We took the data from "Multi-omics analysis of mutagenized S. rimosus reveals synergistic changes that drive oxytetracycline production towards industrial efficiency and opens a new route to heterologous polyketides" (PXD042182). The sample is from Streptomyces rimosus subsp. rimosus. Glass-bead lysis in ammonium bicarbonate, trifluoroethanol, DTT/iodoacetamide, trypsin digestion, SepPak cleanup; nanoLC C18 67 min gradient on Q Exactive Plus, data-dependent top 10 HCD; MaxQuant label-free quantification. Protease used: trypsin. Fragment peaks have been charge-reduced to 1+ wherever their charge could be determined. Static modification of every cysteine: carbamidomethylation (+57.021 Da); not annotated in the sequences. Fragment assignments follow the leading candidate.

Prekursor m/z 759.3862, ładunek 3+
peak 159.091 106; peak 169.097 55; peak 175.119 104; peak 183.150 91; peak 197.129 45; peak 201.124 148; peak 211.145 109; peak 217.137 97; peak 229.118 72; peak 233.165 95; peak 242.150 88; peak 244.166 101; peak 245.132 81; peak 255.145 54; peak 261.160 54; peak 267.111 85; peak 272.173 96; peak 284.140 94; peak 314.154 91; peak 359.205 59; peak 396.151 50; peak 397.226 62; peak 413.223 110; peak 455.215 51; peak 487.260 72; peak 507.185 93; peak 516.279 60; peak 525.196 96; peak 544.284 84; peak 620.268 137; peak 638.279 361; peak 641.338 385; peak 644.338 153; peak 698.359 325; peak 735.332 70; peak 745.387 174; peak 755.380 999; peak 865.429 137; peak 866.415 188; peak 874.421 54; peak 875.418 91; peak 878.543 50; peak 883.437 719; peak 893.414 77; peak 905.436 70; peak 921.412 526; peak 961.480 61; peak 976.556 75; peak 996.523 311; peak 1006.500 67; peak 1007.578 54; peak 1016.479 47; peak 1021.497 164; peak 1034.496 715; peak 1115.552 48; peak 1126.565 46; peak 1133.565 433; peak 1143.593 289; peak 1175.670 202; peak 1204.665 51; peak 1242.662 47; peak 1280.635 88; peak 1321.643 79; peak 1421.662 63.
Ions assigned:
  755.380 y9
  883.437 y10
  1034.496 b8
  921.412 b7
  1133.565 b9
  641.338 y7
  638.279 b5
  698.359 y8
  996.523 y11
  1143.593 y12
  866.415 y10-17
  620.268 b5-18
  865.429 y10-18
  211.145 int. LP
  159.091 imm W
  175.119 y1
  525.196 b4
  272.173 y2
  233.165 int. FL-28
  284.140 int. PW
  507.185 b4-18
  183.150 int. LP-28
  1280.635 b10
  242.150 int. LQ
  267.111 b2
  544.284 y6
  893.414 a7
  487.260 y5
  735.332 b6
  1006.500 a8
  397.226 int. LPW
  359.205 y3
  255.145 y2-17
  261.160 int. FL
  396.151 b3
  1115.552 b9-18
  1016.479 b8-18
  1242.662 y13
  1126.565 y12-17
Match: EHEELPWLVFLQGGPGGASPR, probability 99%
Modifications: none
Theoretical neutral mass: 2275.1386 Da
Mass error: -0.8 ppm
From protein: Proline iminopeptidase (pip, A0ABY3Z9L5)
Protein's organism: Streptomyces rimosus